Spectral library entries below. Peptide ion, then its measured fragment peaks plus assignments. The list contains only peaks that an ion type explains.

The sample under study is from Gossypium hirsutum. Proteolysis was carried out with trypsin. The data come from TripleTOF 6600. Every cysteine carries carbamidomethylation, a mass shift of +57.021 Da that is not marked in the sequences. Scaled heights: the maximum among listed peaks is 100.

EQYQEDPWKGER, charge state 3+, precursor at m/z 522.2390
102.06 2 a1
136.08 16 imm. Y
181.10 2 y3(2+)
240.10 25 b2-18
258.11 7 b2
292.13 7 QY internal
361.19 4 y3
403.16 9 b3-18
436.54 13 y10(3+)
489.28 2 y4
531.23 3 b4-18
536.20 2 YQED internal
563.77 5 y9-18(2+)
660.26 1 b5-18
675.35 1 y5
772.41 5 y6
887.42 22 y7
998.45 6 y8-18
1016.49 2 y8
1127.51 21 y9-17
1144.52 45 y9
1289.58 2 y10-18
1307.60 90 y10
1417.65 1 y11-18
1418.63 3 y11-17
1435.68 1 y11
1564.70 100 prec
Match confidence: almost certain

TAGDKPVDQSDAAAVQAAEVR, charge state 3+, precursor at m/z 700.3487
175.12 35 y1
229.13 11 y4-17(2+)
328.18 11 y6-18(2+)
386.72 17 y7(2+)
474.26 46 y4
545.30 66 y5
669.36 12 b7
673.36 100 y6
713.85 43 b15(2+)
772.42 96 y7
914.50 58 y9
1114.48 92 b11
1167.52 33 b12-18
1185.56 77 b12
1187.62 10 y12
1188.62 10 y12 13C
1926.97 14 y19
Match confidence: almost certain

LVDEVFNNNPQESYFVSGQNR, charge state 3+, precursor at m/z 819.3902
120.08 12 imm. F
136.08 31 imm. Y
185.17 21 a2
213.16 21 b2
226.12 12 PQ internal
457.22 11 y4-17
474.24 43 y4
556.29 20 b5
561.27 100 y5
660.34 45 y6
703.37 10 b6
807.42 84 y7
931.46 8 b8
970.46 21 y8
1028.47 14 b9-17
1045.50 28 b9
1057.50 36 y9
1186.54 16 y10
1270.58 13 b11
1393.63 13 y12-18
1399.66 16 b12
1411.66 14 y12
1468.68 11 b13-18
1631.75 15 b14-18
1900.88 11 y16
Match confidence: almost certain

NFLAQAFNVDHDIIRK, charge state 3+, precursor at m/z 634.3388
120.08 7 imm. F
234.12 31 a2
375.20 9 b3
628.85 2 y10(2+)
664.35 6 y11(2+)
781.46 2 y6
896.49 1 y7
1109.61 2 y9
1256.66 4 y10
1327.71 5 y11
1437.76 3 y12-18
1455.77 14 y12
1508.79 4 y13-18
1526.81 51 y13
1639.91 63 y14
1786.98 2 y15
1901.01 100 prec
Match confidence: almost certain